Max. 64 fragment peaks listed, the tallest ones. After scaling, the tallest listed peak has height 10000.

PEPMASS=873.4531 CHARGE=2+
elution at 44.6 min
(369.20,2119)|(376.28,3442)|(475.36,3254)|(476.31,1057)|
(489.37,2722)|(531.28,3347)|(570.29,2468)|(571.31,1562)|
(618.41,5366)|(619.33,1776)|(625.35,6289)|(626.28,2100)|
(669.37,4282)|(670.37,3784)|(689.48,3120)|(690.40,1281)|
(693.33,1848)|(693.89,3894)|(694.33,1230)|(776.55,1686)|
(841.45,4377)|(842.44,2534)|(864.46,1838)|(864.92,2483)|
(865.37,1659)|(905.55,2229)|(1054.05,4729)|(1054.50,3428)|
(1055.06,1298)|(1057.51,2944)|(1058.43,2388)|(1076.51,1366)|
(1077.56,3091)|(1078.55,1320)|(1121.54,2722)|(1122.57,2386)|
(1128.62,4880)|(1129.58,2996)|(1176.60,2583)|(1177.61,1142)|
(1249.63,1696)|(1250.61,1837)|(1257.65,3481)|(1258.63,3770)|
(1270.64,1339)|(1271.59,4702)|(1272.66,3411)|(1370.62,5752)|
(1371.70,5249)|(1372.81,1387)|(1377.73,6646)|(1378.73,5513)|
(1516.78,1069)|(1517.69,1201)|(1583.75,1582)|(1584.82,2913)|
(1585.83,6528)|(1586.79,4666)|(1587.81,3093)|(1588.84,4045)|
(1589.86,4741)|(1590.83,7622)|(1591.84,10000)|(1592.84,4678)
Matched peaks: 369.20 is y3 | 625.35 is y6 | 841.45 is y8 | 1057.51 is y10 | 1128.62 is y11 | 1257.65 is y12 | 1370.62 is y13 | 376.28 is b1 | 489.37 is b2 | 618.41 is b3 | 689.48 is b4 | 776.55 is b5 | 905.55 is b6 | 1121.54 is b8 | 1249.63 is b10 | 1377.73 is b11 | 864.46 is precursor-18^2 | 619.33 is b3 iso1 | 626.28 is y6 iso1 | 690.40 is b4 iso1 | 842.44 is y8 iso1 | 1058.43 is y10 iso1 | 1122.57 is b8 iso1 | 1129.58 is y11 iso1 | 1371.70 is y13 iso1 | 1378.73 is b11 iso1
Top hit: (+304.21)-ALEASESEGAQPPR
Confidence in the match: confident, 99%
Elemental formula: C67[13C]7H121N19[15N]2O27
Calculated mass: 1744.8916 Da
Intensity explained: 43%
Source protein: V-set and immunoglobulin domain containing 10 like (VSIG10L, F7DFE6)
Organism: Macaca mulatta
Precursor neutral mass: 1744.892 Da

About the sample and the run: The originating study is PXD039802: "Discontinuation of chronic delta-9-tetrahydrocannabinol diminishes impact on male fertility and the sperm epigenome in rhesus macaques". Species of origin: Macaca mulatta. The sample: run type: fraction series; material: seminal fluid; mixed conditions: pre-THC, moderate THC, heavy THC and post-discontinuation samples plus pooled reference. The protease here was trypsin. Data acquired on Orbitrap Fusion. Fragments were measured at unit resolution, so match them within 0.5 m/z.